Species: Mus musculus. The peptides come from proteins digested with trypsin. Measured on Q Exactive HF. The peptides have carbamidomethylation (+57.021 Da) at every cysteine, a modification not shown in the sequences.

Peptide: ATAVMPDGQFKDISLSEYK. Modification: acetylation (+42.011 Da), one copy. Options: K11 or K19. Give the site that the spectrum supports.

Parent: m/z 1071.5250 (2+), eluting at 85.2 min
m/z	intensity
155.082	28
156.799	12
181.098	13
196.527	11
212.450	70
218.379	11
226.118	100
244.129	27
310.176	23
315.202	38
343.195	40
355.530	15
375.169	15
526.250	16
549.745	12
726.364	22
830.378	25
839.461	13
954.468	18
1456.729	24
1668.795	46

The signal assigned to y2 at 310.176, y6 at 726.364 and y8 at 954.468 is compatible with K11 and not with K19. The modification resides on K11; written in full, ATAVMPDGQFK(+42.01)DISLSEYK.

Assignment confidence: almost certain, 99%
Fragment matches: 310.176 -> y2 | 526.250 -> y4 | 726.364 -> y6 | 839.461 -> y7 | 954.468 -> y8 | 1456.729 -> y12 | 1668.795 -> y14 | 244.129 -> b3 | 343.195 -> b4 | 155.082 -> b2-H2O | 226.118 -> b3-H2O | 315.202 -> a4